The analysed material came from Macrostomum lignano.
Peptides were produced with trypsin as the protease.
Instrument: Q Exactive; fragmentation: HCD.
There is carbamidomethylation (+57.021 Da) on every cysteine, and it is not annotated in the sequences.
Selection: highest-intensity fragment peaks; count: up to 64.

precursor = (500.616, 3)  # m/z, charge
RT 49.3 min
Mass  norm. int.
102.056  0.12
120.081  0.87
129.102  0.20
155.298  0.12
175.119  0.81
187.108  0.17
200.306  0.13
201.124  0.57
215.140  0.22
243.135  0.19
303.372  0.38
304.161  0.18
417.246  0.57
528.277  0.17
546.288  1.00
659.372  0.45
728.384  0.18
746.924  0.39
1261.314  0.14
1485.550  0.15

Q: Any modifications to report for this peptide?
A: No, none to report.

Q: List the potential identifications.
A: {"IKELEDLLEIER": "98%"}

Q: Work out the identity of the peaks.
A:
102.056: Imm-E
175.119: y1
215.140: EL-CO internal
243.135: EL internal
304.161: y2
417.246: y3
528.277: y4-H2O
546.288: y4
659.372: y5
728.384: b6

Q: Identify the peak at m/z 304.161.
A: It is y2 at m/z 304.161: the last 2 residues (ER), charge 1+.

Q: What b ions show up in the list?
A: b6.

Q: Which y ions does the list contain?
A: y1, y2, y3, y4 and y5.